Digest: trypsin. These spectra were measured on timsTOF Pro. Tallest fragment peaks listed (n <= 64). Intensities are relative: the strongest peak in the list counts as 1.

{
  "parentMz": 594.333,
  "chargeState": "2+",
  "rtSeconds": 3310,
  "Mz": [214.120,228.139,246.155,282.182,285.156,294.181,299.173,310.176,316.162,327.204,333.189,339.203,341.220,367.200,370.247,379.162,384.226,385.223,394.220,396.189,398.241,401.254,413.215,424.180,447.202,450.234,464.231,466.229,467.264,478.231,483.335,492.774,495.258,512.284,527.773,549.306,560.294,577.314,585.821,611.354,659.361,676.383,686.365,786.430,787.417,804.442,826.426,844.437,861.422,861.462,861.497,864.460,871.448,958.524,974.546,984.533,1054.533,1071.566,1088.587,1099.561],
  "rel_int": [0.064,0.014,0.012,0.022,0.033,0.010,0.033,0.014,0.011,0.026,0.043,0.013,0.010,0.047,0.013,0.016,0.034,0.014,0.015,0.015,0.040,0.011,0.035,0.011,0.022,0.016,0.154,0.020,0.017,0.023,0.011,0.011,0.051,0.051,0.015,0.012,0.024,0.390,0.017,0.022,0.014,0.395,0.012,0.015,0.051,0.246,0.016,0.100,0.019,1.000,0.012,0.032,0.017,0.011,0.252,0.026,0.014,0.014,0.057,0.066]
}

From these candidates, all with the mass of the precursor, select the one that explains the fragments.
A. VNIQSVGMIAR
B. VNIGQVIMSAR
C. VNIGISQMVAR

It's B: VNIGQVIMSAR.

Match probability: 99%
Fragment annotation: 861.462 (y8); 676.383 (y6); 577.314 (y5); 974.546 (y9); 804.442 (y7); 464.231 (y4); 844.437 (y8-NH3); 214.120 (b2); 1088.587 (y10); 787.417 (y7-NH3); 495.258 (b5-NH3); 512.284 (b5); 367.200 (b4-NH3); 333.189 (y3); 398.241 (IGQV internal); 413.215 (NIGQ internal); 384.226 (b4); 299.173 (IGQ internal); 285.156 (NIG internal); 327.204 (b3); 560.294 (y5-NH3); 611.354 (b6); 447.202 (y4-NH3); 585.821 (prec-NH3++); 786.430 (y7-H2O); 1071.566 (y10-NH3); 310.176 (b3-NH3); 659.361 (y6-NH3); 246.155 (y2); 316.162 (y3-NH3); 341.220 (QVI internal)